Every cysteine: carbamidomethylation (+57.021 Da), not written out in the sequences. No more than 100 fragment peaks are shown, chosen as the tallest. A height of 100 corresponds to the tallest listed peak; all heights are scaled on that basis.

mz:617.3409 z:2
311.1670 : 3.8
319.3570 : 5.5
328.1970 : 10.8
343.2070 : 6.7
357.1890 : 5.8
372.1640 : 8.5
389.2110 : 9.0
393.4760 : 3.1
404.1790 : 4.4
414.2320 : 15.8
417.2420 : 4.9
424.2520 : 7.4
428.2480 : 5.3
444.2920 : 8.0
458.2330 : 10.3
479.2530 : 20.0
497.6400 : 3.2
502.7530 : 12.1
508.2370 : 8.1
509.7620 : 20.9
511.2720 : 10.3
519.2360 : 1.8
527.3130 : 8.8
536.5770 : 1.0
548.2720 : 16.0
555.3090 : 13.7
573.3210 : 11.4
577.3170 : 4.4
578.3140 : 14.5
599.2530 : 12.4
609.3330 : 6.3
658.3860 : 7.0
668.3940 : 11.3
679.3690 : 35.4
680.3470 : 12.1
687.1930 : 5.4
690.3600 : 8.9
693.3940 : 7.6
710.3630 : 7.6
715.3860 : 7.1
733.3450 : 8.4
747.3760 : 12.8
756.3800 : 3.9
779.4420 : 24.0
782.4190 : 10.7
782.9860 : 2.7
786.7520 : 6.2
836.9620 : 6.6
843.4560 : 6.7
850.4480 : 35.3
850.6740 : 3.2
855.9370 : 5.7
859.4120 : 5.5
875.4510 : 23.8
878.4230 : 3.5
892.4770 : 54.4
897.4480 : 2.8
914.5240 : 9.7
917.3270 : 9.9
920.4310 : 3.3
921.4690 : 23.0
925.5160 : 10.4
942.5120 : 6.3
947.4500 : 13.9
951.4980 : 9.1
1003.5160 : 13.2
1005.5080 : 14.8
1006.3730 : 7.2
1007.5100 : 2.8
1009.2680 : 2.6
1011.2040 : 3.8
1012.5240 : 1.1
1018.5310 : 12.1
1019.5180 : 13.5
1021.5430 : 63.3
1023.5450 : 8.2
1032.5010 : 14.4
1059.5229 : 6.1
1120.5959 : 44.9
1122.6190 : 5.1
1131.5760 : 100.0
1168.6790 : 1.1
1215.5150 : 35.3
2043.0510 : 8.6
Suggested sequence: IVENVISGQFK (confidence 99%)
Molecular formula: C56H92N14O17; Matched intensity: 33%; Bond coverage: 6 of 10; From protein: Uncharacterized protein (PDIGIT_LOCUS14276, A0A9W4US06); Protein positions: 98-108; Organism: Periconia digitata; Stretches of unproven order: N4-V5, G8-K11
Ions assigned: 1021.5430 [y9], 892.4770 [y8], 1120.5959 [y10], 679.3690 [y6], 875.4510 [y8-NH3], 479.2530 [y4], 548.2720 [y5-H2O], 414.2320 [internal NVIS], 555.3090 [b5], 1003.5160 [y9-H2O], 502.7530 [y9-NH3^2], 668.3940 [b6], 511.2720 [y9^2], 527.3130 [a5]

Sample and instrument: The sample analysed here came from Periconia digitata. The sample: strain: Y3 (CNCM I-4278); material: mycelium. The peptides result from digestion with trypsin. Instrument = timsTOF Pro.